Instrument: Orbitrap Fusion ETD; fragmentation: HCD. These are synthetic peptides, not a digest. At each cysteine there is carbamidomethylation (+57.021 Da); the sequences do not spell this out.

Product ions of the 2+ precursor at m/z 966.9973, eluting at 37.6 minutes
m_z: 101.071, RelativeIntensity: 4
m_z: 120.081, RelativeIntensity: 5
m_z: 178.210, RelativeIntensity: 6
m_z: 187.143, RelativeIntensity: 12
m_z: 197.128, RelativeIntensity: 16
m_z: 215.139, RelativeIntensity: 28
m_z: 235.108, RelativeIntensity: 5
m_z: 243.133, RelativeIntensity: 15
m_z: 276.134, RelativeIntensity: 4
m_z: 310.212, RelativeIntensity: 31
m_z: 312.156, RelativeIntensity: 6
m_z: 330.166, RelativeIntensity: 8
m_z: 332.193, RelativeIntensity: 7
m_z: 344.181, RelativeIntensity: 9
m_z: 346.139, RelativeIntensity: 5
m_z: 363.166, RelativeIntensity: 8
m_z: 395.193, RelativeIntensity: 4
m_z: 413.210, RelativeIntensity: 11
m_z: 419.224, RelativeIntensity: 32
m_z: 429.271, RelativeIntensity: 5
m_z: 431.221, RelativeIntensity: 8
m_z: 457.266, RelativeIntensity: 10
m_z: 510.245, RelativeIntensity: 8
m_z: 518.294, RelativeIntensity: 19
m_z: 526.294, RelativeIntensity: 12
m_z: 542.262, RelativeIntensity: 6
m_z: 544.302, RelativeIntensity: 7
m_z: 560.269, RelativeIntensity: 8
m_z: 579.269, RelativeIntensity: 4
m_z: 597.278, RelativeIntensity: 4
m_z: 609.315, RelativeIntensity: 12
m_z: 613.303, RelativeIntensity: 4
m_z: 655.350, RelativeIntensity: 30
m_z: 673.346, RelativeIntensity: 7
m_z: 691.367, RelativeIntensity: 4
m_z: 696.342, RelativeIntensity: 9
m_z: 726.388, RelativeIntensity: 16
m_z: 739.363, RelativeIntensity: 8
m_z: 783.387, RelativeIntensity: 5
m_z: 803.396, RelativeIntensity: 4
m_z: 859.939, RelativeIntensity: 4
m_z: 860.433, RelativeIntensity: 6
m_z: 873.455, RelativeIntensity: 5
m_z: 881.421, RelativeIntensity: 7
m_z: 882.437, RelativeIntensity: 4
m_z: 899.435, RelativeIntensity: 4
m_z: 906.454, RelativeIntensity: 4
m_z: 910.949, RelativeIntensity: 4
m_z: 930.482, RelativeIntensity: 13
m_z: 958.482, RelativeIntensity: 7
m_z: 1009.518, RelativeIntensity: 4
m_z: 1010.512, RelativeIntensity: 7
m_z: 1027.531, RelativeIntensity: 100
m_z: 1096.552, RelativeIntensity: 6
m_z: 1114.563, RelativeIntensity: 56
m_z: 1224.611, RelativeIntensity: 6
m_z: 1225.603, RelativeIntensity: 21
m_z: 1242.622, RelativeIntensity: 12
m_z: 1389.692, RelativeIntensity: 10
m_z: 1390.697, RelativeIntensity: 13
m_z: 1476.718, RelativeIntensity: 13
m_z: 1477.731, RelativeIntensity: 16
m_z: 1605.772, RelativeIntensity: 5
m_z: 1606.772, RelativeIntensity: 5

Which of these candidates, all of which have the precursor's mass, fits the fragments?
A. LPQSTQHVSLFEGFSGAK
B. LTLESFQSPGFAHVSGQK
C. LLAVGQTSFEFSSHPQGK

B, namely LTLESFQSPGFAHVSGQK. Matched b and y ions per candidate: 1 for A, 18 for B and 1 for C.

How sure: confident, 99%
Fragment matches: imm(Q) at 101.071, imm(F) at 120.081, a2 at 187.143, b2-H2O at 197.128, b2 at 215.139, SF internal at 235.108, LE internal at 243.133, FQ internal at 276.134, b3-H2O at 310.212, LES-H2O internal at 312.156, LES internal at 330.166, y3 at 332.193, TLE internal at 344.181, SFQ internal at 363.166, y4 at 419.224, a4 at 429.271, b4 at 457.266, PGFAH internal at 510.245, y5 at 518.294, b5 at 544.302, PGFAHV internal at 609.315, y12-NH3^2 at 613.303, y6 at 655.350, b6 at 691.367, y7 at 726.388, y8 at 873.455, b8 at 906.454, y9 at 930.482, precursor-NH3^2 at 958.482, y10-H2O at 1009.518, y10-NH3 at 1010.512, y10 at 1027.531, y11-H2O at 1096.552, y11 at 1114.563, y12-H2O at 1224.611, y12-NH3 at 1225.603, y12 at 1242.622, y13 at 1389.692, y13 isotope at 1390.697, y14 at 1476.718, y14 isotope at 1477.731, y15 at 1605.772, y15 isotope at 1606.772